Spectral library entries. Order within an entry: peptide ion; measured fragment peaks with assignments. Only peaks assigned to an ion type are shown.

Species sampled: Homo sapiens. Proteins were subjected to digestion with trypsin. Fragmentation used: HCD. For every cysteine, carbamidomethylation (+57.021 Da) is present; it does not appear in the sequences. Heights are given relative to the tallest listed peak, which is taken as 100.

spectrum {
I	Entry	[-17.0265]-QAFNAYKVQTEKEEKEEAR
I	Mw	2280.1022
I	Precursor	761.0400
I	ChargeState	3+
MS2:
101.072   5 "imm(Q)"; 102.055   8 "imm(E)"; 120.081   100 "imm(F)"; 136.076   48 "imm(Y)"; 155.082   17 "a2";
175.119   34 "y1"; 186.088   5 "internal-NA"; 228.135   5 "internal-VQ"; 229.130   24 "y2-NH3"; 246.156   45 "y2";
262.118   36 "internal-FN"; 292.166   7 "internal-YK"; 330.144   8 "b3"; 333.158   6 "internal-AFN"; 375.199   6 "y3";
444.189   16 "b4"; 504.240   8 "y4"; 509.761   8 "y8^2"; 515.225   76 "b5"; 624.807   6 "y10^2";
632.337   24 "y5"; 680.328   18 "y11-NH3^2"; 738.362   51 "y12^2"; 802.416   19 "y13^2"; 802.915   24 "y13^2 isotope";
883.945   8 "y14^2"; 884.441   16 "y14^2 isotope"; 890.419   36 "y7"; 905.450   7 "b8"; 919.474   7 "y15^2";
1147.547   7 "y9"; 1248.597   18 "y10"; 1376.664   8 "y11"
}
Estimated probability: 0.99